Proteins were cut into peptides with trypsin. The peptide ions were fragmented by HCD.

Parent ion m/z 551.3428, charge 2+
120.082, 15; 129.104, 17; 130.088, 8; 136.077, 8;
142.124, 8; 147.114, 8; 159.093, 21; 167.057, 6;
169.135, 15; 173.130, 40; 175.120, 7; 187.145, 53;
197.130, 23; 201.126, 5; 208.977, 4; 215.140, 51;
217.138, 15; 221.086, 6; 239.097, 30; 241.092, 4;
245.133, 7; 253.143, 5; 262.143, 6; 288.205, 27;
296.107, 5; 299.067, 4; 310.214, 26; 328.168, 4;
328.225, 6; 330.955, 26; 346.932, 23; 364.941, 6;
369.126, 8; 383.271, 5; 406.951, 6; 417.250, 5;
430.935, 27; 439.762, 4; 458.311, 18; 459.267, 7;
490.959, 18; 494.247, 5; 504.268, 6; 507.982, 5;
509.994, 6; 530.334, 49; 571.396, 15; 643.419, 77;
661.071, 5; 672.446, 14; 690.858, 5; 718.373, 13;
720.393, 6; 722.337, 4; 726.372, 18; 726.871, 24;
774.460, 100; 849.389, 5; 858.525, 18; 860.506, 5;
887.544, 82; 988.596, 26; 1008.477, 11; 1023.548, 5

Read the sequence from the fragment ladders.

The precursor sits at m/z 551.3428 with charge 2+, so the neutral mass is 1100.671 Da.

Series: y; read from: C-terminus; start: water plus a proton (19.018):
y1 175.120: +156.102 = R
y2 288.205: +113.085 = L/I
y3 417.250: +129.045 = E
y4 530.334: +113.084 = L/I
y5 643.419: +113.085 = L/I
y6 774.460: +131.041 = M
y7 887.544: +113.084 = L/I
y8 988.596: +101.052 = T
Subtract the last y ion from the whole peptide (MH+): 113.08 = L/I

b series, read from the N-terminus, starting from a proton (1.007):
b2 215.140: +214.133 = possibly L/I + T
b3 328.225: +113.085 = L/I
b4 459.267: +131.042 = M

The peptide LTLMLLELR is the match, with a theoretical mass of 1100.663 Da. Caveat: nothing in these steps tells L from I.

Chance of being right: 99%
Marked peaks: y1 175.120 | a2 187.145 | b2-18 197.130 | b2 215.140 | int(LM-28) 217.138 | int(LM) 245.133 | y2 288.205 | b3-18 310.214 | b3 328.225 | y3 417.250 | b4 459.267 | y4 530.334 | y5 643.419 | y6 774.460 | y7 887.544 | y8 988.596